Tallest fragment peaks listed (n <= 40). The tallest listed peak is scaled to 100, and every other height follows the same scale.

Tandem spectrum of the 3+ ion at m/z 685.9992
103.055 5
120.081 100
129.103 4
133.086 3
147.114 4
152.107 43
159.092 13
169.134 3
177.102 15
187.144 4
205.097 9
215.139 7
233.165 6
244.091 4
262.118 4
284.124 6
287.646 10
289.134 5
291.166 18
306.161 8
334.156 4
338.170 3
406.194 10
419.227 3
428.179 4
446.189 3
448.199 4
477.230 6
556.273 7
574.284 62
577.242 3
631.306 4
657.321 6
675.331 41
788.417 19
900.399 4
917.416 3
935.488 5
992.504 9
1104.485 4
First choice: WFNESK[Crotonyl]GFGFITPADGSK (prob. 99%)
Elemental formula: C97H134N22O28
Monoisotopic mass: 2054.9738 Da
Mass error: +1.0 ppm
Backbone bonds with an ion: 13 of 17
Protein: Cold shock-like protein CspC (cspC, P0A9Y8)
Precursor neutral mass: 2054.976 Da
Assignments: 120.081 = immonium F, 129.103 = y1-H2O, 147.114 = y1, 159.092 = immonium W, 177.102 = int. GF-CO, 187.144 = int. IT-CO, 205.097 = int. GF, 215.139 = int. IT, 244.091 = int. NE, 262.118 = int. FN, 284.124 = int. PAD, 287.646 = y6++, 291.166 = y3, 306.161 = a2, 334.156 = b2, 338.170 = y7++, 406.194 = y4, 419.227 = int. GFIT, 428.179 = int. PADGS, 448.199 = b3, 477.230 = y5, 556.273 = y6-H2O, 574.284 = y6, 577.242 = b4, 657.321 = y7-H2O, 675.331 = y7, 788.417 = y8, 900.399 = b7-NH3, 917.416 = b7, 935.488 = y9, 992.504 = y10, 1104.485 = b9-NH3

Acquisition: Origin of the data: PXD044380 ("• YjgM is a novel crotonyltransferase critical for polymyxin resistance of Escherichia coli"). The analysed material came from Escherichia coli. Whole-cell protein digested with trypsin; crotonyl-lysine peptides enriched with anti-crotonyl resin; nanoLC on a 15 cm C18 column with a 40 min gradient; NSI Q Exactive Plus MS/MS. Sample conditions: material: whole-cell protein; genotype: wild type; extract: crotonyl-lysine peptide enrichment. Digestion enzyme: trypsin. MS/MS fragmentation: HCD.